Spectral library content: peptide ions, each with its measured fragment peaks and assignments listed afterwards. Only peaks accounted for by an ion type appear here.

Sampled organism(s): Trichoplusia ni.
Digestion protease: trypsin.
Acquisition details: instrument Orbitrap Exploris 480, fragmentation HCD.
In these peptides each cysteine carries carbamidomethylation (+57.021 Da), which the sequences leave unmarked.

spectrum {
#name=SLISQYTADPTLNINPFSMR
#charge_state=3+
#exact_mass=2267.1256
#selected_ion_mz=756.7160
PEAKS
136.077 = 7 "imm Y"
173.130 = 43 "a2"
175.121 = 11 "y1"
181.099 = 7 "int(PT-H2O)"
199.110 = 10 "int(PT)"
200.141 = 11 "int(LN-CO)"
201.124 = 58 "b2"
216.100 = 25 "int(SQ)"
228.136 = 12 "int(LN)"
296.200 = 6 "b3-H2O"
314.210 = 18 "b3"
319.163 = 10 "y5 2+"
329.185 = 12 "int(ISQ)"
379.162 = 10 "int(SQY)"
393.194 = 15 "y3"
426.239 = 9 "int(PTLN)"
451.188 = 7 "int(YTAD)"
511.291 = 7 "b5-H2O"
529.303 = 6 "b5"
539.323 = 8 "int(PTLNI)"
540.261 = 6 "y4"
620.291 = 7 "y5-NH3"
637.317 = 100 "y5"
645.346 = 6 "y11 2+"
675.346 = 7 "b6-NH3"
692.367 = 7 "b6"
734.340 = 15 "y6-NH3"
751.361 = 89 "y6"
864.451 = 37 "b8"
961.467 = 9 "b9-H2O"
978.489 = 69 "y8"
1091.579 = 19 "y9"
1175.584 = 6 "y10-NH3"
1272.669 = 12 "b12-H2O"
1289.678 = 23 "y11"
}
Confidence: 99%